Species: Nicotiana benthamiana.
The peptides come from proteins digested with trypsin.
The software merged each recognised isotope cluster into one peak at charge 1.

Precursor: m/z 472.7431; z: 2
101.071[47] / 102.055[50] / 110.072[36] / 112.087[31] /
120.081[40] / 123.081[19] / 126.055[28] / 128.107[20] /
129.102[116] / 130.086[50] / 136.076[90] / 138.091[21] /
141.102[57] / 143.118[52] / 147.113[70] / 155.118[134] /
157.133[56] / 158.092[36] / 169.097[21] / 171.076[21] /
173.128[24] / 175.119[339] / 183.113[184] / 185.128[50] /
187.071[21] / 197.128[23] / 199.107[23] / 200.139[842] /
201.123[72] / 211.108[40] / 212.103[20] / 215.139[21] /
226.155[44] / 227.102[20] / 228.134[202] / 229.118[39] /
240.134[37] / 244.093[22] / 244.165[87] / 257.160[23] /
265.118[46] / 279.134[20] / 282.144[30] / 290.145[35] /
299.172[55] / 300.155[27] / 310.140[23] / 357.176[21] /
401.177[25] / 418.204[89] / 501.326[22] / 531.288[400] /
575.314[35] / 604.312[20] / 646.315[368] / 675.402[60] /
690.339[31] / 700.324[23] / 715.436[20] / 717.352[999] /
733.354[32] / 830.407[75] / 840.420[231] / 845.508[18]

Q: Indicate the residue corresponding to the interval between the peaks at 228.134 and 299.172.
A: Taking the difference yields 71.038, in agreement with alanine (A), residue mass 71.037.

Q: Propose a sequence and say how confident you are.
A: NLADLQDR
Confidence in the match: very high, 99%

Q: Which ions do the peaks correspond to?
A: y1 at 175.119, y2 at 290.145, y3 at 418.204, y4 at 531.288, y5 at 646.315, y6 at 717.352, b2 at 228.134, b3 at 299.172, y1-NH3 at 158.092, y3-NH3 at 401.177, y6-NH3 at 700.324, b2-NH3 at 211.108, b3-NH3 at 282.144, a2 at 200.139, internal-LA-CO at 157.133, internal-LA at 185.128, internal-AD at 187.071, internal-DL-CO at 201.123, internal-DL at 229.118, internal-QD at 244.093, internal-LAD at 300.155, internal-DLQ at 357.176, Q immonium at 101.071, R-NH3 immonium at 112.087

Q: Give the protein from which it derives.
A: SPX domain-containing membrane protein At4g22990-like isoform X1 (LOC104239592, A0A1U7XNU3, Nicotiana sylvestris), residues 174 to 181 (shared; other genes: 8).

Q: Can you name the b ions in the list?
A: b2 and b3.